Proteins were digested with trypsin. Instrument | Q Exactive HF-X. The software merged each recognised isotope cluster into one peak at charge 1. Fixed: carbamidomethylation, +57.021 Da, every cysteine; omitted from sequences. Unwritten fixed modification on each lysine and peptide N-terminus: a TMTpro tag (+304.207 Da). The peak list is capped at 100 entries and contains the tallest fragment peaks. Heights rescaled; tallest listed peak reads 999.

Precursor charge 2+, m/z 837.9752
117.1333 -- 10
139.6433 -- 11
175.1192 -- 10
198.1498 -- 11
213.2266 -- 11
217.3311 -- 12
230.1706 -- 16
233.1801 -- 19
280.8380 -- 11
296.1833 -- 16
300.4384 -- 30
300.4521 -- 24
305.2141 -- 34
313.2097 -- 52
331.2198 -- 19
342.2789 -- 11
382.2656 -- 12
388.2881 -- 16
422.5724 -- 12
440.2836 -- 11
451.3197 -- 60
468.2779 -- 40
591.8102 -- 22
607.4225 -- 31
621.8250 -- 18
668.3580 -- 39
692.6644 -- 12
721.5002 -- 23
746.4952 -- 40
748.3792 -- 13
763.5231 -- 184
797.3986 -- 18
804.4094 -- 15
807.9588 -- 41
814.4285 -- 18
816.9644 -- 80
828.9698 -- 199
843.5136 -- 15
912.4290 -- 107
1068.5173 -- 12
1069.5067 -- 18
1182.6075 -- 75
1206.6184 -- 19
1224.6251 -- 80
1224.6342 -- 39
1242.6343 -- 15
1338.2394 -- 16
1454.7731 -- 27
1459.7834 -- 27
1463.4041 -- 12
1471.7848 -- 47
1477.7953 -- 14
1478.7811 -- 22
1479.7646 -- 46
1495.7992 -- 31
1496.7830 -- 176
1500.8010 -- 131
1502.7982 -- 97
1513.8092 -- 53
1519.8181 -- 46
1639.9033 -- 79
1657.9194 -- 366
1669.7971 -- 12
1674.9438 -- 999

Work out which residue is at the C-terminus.
Lysine, K.

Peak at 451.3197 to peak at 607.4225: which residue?
The separation is 156.1028, consistent with arginine (R) at residue mass 156.1011.

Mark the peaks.
305.2141 = cleaved tag | 440.2836 = a1+ | 451.3197 = y1+ | 468.2779 = b1+ | 607.4225 = y2+ | 668.3580 = b3+ | 746.4952 = y3-NH3+ | 763.5231 = y3+ | 797.3986 = b4+ | 828.9698 = p-H2O++ | 912.4290 = b5+ | 1068.5173 = b6+ | 1206.6184 = b7-H2O+ | 1224.6251 = b7+ | 1674.9438 = p+

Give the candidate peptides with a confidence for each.
YAEEDRRK (0.99)

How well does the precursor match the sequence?
The calculated m/z equals 837.9746; accordingly, the error equals +0.7 ppm.

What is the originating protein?
Stress-70 protein, mitochondrial (HSPA9, P38646), residues 568 to 575.